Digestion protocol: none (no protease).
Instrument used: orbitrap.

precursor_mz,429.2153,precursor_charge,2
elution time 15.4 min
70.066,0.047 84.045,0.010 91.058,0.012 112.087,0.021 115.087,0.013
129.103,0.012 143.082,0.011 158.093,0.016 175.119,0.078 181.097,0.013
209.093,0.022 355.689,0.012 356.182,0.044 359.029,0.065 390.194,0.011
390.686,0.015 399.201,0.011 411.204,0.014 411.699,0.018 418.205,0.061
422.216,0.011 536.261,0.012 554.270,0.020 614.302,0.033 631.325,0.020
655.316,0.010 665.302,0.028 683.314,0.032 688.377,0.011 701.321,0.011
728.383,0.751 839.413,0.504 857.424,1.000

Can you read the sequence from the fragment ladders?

Neutral mass 856.416 Da (precursor m/z 429.2153, 2+).

y ladder, read from the C-terminal end, beginning with water plus a proton (19.018):
y1 175.119: +156.101 = R
y? 418.205: +243.086 = a gap that may be D + Q, or E + N, or G + W (this step gives no order)
y? 631.325: +213.120 = a gap that may be G + R, or N + V (this step gives no order)
y? 728.383: +97.058 = P
Subtract the last y ion from the whole peptide (MH+): 129.04 = E

b ions, from the N-terminus, starting at a proton (1.007):
b? 554.270: +553.263 = unidentified residues
b? 683.314: +129.044 = E
Beyond the last b ion, up to the whole peptide (MH+, less water): 156.10 = R

From b 554.270, y 418.205 and the neutral mass: 114.04 = perhaps N, or G + G

Together the steps give EP{213.120}{114.04}ER, with each open stretch written as its mass.

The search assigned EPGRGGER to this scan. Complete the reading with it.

- GR: calculated 213.123, observed 213.120
- GG: calculated 114.043, observed 114.04
Total: 856.415 Da calculated, 856.416 Da from the precursor.

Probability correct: 0.99
Annotation: 175.119 [y1] | 418.205 [y4] | 631.325 [y6] | 728.383 [y7] | 554.270 [b6] | 683.314 [b7] | 158.093 [y1-NH3] | 614.302 [y6-NH3] | 355.689 [y7-H2O²⁺] | 356.182 [y7-NH3²⁺] | 209.093 [b2-H2O] | 422.216 [b4-H2O] | 536.261 [b6-H2O] | 665.302 [b7-H2O] | 655.316 [a7] | 857.424 [p] | 70.066 [immonium P] | 84.045 [immonium E-H2O] | 112.087 [immonium R-NH3]